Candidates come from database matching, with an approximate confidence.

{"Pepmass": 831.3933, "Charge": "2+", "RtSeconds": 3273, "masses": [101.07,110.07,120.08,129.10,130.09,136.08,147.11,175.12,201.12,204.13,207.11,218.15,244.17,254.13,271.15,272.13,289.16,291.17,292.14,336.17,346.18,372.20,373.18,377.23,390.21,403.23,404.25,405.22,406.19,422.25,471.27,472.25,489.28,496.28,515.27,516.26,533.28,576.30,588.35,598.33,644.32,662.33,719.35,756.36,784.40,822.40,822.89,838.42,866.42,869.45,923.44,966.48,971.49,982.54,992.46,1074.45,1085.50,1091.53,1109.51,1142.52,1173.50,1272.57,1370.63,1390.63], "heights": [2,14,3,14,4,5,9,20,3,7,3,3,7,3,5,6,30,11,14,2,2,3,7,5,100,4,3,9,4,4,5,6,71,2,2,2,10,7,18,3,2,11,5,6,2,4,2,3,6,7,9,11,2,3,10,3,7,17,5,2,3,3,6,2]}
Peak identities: 175.12: y1, 289.16: y2, 390.21: y3, 489.28: y4, 588.35: y5, 1370.63: y12, 292.14: b3, 405.22: b4, 533.28: b5, 662.33: b6, 719.35: b7, 866.42: b8, 923.44: b9, 1173.50: b11, 1272.57: b12, 271.15: y2-H2O, 272.13: y2-NH3, 372.20: y3-H2O, 373.18: y3-NH3, 471.27: y4-H2O, 472.25: y4-NH3, 515.27: b5-H2O, 516.26: b5-NH3, 644.32: b6-H2O, 377.23: a4, 838.42: a8, 201.12: internal-VT, 101.07: immonium Q, 110.07: immonium H, 120.08: immonium F
Suggested sequence: PGHLQEGFGC[Trioxidation]VVTNR (90%)
Elemental formula: C69H108N22O24S; Theoretical neutral mass: 1660.7628 Da; Matched intensity: 68%; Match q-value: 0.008; Protein match: SERPINE1 mRNA-binding protein 1 (SERBP1, Q8NC51); Protein's organism: Homo sapiens; Neutral mass: 1660.772 Da; Residues the ladder does not order: P1-H3

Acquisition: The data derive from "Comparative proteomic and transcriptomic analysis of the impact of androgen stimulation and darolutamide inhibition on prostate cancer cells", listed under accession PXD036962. Species: Homo sapiens. Experimental condition: strain: VCaP; material: prostate cancer cell line. Enzyme: trypsin. Fragmentation: HCD; instrument: Q Exactive Plus.